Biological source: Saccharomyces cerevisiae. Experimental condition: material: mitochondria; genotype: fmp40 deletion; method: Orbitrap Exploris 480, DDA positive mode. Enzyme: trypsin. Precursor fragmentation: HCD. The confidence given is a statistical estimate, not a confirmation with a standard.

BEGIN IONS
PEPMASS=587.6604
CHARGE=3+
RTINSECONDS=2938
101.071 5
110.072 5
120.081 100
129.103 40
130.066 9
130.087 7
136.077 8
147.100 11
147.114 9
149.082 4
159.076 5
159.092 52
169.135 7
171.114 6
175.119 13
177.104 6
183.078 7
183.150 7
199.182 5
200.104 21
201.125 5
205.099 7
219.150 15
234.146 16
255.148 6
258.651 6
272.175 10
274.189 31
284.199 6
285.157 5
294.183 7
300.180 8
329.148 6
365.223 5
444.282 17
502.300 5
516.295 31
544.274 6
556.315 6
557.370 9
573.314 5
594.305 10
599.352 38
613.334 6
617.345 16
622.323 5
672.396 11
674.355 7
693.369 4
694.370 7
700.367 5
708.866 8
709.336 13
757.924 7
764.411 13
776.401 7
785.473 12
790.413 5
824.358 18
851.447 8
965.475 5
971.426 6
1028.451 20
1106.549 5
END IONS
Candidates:
1. VFKGDDKWIDLPISK (prob. 99%)
Precursor error: +4.8 ppm; Share of listed intensity explained: 42%; Cleavages seen: 8 of 14; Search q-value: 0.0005; From protein: NADH-cytochrome b5 reductase 2 (MCR1, P36060); Species: Saccharomyces cerevisiae
Fragment assignments: 147.114 [y1+]; 234.146 [y2+]; 444.282 [y4+]; 557.370 [y5+]; 672.396 [y6+]; 785.473 [y7+]; 757.924 [y13++]; 790.413 [b7+]; 764.411 [b13++]; 129.103 [y1-H2O+]; 130.087 [y1-NH3+]; 594.305 [b10-NH3++]; 219.150 [a2+]; 120.081 [imm F]; 159.092 [imm W]